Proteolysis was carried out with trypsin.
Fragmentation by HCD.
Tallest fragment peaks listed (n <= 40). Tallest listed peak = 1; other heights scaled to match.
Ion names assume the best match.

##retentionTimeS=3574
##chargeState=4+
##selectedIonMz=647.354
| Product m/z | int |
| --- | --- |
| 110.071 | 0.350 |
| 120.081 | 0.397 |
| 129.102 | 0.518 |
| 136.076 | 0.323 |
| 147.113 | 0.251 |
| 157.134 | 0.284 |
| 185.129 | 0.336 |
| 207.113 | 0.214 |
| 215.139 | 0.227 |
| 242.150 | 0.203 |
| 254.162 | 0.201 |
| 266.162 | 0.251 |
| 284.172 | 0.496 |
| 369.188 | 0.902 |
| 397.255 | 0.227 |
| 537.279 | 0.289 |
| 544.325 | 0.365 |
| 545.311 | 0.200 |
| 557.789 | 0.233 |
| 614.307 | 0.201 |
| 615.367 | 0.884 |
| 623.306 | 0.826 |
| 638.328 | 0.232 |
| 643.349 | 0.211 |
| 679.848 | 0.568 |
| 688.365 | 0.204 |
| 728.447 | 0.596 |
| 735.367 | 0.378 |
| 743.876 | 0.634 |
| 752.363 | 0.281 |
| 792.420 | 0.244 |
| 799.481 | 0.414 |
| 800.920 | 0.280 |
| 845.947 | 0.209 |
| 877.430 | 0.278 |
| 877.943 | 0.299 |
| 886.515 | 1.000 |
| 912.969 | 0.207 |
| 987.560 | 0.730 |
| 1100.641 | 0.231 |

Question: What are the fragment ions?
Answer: y8 = 886.515 | b3 = 369.188 | y5 = 615.367 | b11^2+ = 623.306 | y9 = 987.560 | b13^2+ = 743.876 | y6 = 728.447 | b12^2+ = 679.848 | y1-H2O = 129.102 | y2 = 284.172 | y7 = 799.481 | imm(F) = 120.081 | b13-NH3^2+ = 735.367 | y4 = 544.325 | imm(H) = 110.071 | internal AI = 185.129 | b5 = 537.279 | internal AI-CO = 157.134 | b7 = 752.363 | y2-H2O = 266.162 | y1 = 147.113 | b10^2+ = 557.789 | b6 = 638.328 | y10 = 1100.641 | internal LT = 215.139 | y3 = 397.255 | internal LQ = 242.150 | b2 = 254.162 | b11-H2O^2+ = 614.307

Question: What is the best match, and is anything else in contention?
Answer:
#1 RPDPATNKSFMLQLTSAIAFLHK | 99%

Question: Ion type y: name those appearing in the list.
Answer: y1, y2, y3, y4, y5, y6, y7, y8, y9 and y10.

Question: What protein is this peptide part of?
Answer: Serine/threonine-protein kinase 35 (STK35, Q8TDR2), residues 331 to 353.

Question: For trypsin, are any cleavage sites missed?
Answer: 1, after K8.